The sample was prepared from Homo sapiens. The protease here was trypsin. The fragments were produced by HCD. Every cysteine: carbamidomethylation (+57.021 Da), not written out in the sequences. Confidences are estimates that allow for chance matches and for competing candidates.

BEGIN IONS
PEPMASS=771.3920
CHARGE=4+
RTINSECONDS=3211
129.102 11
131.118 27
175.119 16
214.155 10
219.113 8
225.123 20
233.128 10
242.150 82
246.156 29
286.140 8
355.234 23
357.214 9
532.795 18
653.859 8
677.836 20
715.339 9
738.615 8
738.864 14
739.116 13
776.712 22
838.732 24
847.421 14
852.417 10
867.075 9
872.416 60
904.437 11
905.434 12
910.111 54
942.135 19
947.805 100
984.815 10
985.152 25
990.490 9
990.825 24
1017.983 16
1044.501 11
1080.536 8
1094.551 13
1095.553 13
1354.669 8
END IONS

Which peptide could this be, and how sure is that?
* LQLLTGEHRPEDEEELEKELYREAR	0.99

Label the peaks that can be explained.
175.119,y1
214.155,a2
225.123,b2-NH3
242.150,b2
246.156,y2
355.234,b3
532.795,y8++
653.859,y10++
776.712,y18+++
838.732,y20+++
847.421,y13++
872.416,y21+++
910.111,y22+++
947.805,y23+++
990.490,y24+++
990.825,y24+++ 13C
1017.983,y16++
1354.669,b22++

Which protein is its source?
Metaxin-1 (MTX1, Q13505), residues 300 to 324.

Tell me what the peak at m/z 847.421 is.
At m/z 847.421: y13++, corresponding to the last 13 residues (EEELEKELYREAR), charge 2+.

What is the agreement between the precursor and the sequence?
Using the theoretical m/z of 771.3915, one obtains an error of +0.7 ppm.